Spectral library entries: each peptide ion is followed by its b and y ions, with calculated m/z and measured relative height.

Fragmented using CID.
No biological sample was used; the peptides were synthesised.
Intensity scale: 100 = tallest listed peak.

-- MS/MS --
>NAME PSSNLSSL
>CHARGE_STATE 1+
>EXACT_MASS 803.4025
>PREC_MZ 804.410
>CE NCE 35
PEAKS
mz 272.124 abund 2 "b3"
mz 306.166 abund 6 "y3"
mz 386.167 abund 23 "b4"
mz 419.250 abund 13 "y4"
mz 499.251 abund 94 "b5"
mz 533.293 abund 9 "y5"
mz 586.283 abund 100 "b6"
mz 620.325 abund 43 "y6"
mz 673.315 abund 44 "b7"
mz 707.357 abund 6 "y7"

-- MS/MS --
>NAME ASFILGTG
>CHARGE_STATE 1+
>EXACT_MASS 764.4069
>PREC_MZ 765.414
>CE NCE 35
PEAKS
mz 306.145 abund 9 "b3"
mz 347.193 abund 11 "y4"
mz 419.229 abund 39 "b4"
mz 460.277 abund 13 "y5"
mz 532.313 abund 83 "b5"
mz 589.334 abund 59 "b6"
mz 607.345 abund 7 "y6"
mz 690.382 abund 100 "b7"
mz 694.377 abund 15 "y7"

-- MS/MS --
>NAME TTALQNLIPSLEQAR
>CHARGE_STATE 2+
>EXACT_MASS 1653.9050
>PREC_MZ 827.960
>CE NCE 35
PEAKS
mz 503.257 abund 3 "y4"
mz 515.282 abund 2 "b5"
mz 629.325 abund 1 "b6"
mz 691.394 abund 2 "y12(2+)"
mz 703.373 abund 2 "y6"
mz 726.912 abund 2 "y13(2+)"
mz 742.409 abund 7 "b7"
mz 800.426 abund 100 "y7"
mz 855.493 abund 20 "b8"
mz 913.510 abund 20 "y8"
mz 1026.594 abund 5 "y9"
mz 1140.637 abund 7 "y10"
mz 1152.662 abund 2 "b11"
mz 1268.696 abund 3 "y11"